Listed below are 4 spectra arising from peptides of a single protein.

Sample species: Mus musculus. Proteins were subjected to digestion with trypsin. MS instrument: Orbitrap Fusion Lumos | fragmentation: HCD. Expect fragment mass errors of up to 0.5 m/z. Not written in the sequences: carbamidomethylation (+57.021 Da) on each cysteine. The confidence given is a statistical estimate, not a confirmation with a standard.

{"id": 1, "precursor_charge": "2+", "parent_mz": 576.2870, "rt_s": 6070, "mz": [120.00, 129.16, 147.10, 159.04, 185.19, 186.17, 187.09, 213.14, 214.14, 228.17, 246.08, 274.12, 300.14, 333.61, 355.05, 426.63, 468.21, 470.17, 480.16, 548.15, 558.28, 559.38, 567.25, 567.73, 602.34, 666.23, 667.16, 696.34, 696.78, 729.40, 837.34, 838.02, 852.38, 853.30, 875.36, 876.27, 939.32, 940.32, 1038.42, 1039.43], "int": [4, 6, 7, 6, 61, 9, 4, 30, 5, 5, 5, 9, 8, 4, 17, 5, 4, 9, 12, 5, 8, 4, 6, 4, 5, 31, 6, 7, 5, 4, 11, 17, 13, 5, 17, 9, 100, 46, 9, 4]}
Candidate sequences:
1. IVSWWM[Oxidation]TGR 0.99
Matched peaks:
- 939.32: y7
- 185.19: a2
- 940.32: y7 13C
- 666.23: y5
- 213.14: b2
- 852.38: y6
- 480.16: y4
- 1038.42: y8
- 470.17: y7++
- 300.14: b3
- 667.16: y5 13C
- 567.25: p-H2O++
- 159.04: W immonium
- 426.63: y6++
- 853.30: y6 13C
- 1039.43: y8 13C
- 333.61: y5++
- 468.21: b4-H2O

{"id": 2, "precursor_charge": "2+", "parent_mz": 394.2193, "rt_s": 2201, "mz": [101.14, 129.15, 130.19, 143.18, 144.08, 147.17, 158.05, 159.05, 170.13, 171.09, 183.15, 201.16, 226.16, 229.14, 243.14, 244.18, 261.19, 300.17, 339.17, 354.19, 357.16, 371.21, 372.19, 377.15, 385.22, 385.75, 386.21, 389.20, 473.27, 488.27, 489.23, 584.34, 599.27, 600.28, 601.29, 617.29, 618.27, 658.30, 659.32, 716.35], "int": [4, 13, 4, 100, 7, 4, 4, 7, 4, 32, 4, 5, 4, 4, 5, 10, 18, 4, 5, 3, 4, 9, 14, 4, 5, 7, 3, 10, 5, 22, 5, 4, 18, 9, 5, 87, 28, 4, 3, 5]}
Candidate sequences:
1. AVEVQNK 0.99
Matched peaks:
- 143.18: a2
- 617.29: y5
- 171.09: b2
- 618.27: y5 13C
- 488.27: y4
- 599.27: y5-H2O
- 261.19: y2
- 372.19: y3-NH3
- 129.15: y1-H2O
- 389.20: y3
- 244.18: y2-NH3
- 371.21: y3-H2O or a4
- 716.35: y6
- 489.23: y4 13C
- 385.22: p-H2O++
- 243.14: y2-H2O
- 147.17: y1
- 300.17: b3

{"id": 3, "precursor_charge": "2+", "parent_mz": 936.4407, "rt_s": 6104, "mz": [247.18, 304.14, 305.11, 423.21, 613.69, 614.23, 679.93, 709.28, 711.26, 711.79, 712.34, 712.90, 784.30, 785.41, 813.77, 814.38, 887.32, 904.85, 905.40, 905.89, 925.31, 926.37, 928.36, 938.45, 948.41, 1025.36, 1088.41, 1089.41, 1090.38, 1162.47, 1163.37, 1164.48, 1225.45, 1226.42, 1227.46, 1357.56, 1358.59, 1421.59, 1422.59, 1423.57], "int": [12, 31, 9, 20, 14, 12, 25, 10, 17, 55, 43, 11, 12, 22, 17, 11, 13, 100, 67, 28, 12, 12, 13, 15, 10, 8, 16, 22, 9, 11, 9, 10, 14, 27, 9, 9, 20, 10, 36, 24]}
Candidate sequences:
1. VFGFPVHYTDVSNM[Oxidation]SR 0.99
Matched peaks:
- 711.79: y12++
- 304.14: b3
- 423.21: a4
- 813.77: y14++
- 1088.41: y9
- 1225.45: y10
- 613.69: y10++
- 928.36: p-NH3++
- 887.32: y15++
- 784.30: b7
- 925.31: y8
- 247.18: b2
- 709.28: y6
- 1421.59: y12

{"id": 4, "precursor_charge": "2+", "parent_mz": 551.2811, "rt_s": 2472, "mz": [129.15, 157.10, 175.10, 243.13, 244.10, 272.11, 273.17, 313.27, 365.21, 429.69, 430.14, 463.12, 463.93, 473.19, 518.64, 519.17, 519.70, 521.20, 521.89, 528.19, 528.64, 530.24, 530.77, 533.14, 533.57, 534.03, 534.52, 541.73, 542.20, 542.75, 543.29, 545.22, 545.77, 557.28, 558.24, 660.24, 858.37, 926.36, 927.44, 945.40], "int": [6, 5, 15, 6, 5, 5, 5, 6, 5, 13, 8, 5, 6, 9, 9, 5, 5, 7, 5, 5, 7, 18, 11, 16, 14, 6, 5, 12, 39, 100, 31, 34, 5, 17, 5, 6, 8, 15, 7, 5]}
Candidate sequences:
1. RREDWPSR 0.95
Matched peaks:
- 542.75: p-H2O++
- 545.22: y4
- 557.28: b4
- 175.10: y1
- 473.19: y7++
- 129.15: a1
- 660.24: y5
- 313.27: b2
- 558.24: b4 13C
- 528.19: y4-NH3
- 945.40: y7
- 157.10: y1-H2O

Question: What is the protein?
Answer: DNA (cytosine-5)-methyltransferase 3A (Dnmt3a, O88508).

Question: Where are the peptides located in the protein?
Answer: IVSWWMTGR (306-314), AVEVQNK (394-400), RREDWPSR (593-600), VFGFPVHYTDVSNMSR (863-878).

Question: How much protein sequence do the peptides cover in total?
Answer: Together they cover 40 out of 908 residues (4%).